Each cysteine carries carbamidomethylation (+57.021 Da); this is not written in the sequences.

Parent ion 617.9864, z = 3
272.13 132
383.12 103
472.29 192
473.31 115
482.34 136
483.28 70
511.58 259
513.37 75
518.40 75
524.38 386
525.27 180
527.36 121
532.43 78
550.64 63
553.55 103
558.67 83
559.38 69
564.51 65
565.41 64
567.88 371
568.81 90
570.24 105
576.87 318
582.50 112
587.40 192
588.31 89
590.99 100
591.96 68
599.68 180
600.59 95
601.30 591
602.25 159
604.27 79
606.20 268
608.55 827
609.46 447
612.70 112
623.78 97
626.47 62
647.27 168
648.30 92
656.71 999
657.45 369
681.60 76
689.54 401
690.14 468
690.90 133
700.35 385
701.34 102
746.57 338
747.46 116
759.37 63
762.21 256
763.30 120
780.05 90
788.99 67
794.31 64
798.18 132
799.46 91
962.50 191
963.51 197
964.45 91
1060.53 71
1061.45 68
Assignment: SSHIQLQDGSVVPLDEK
ID confidence: 99%
Precursor mass error: -0.0 ppm | Explained intensity: 23% | Bonds covered: 6 of 16 | Measured neutral mass: 1850.937 Da | Order not fixed by the main ion series: S1-Q7, G9-S10, P13-D15, E16-K17
Ions assigned: y9++ at 472.29, b10-H2O++ at 518.40, b10++ at 527.36, b11-H2O++ at 567.88, b11++ at 576.87, y5 at 601.30, y5 isotope at 602.25, b12++ at 626.47, y6 at 700.35, y6 isotope at 701.34, b15-H2O++ at 780.05, b15++ at 788.99, b7 at 794.31, y7 at 799.46

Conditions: The peptides result from digestion with trypsin. Tandem mass spectra were obtained by CID. Fragment m/z values are accurate only to about 0.5.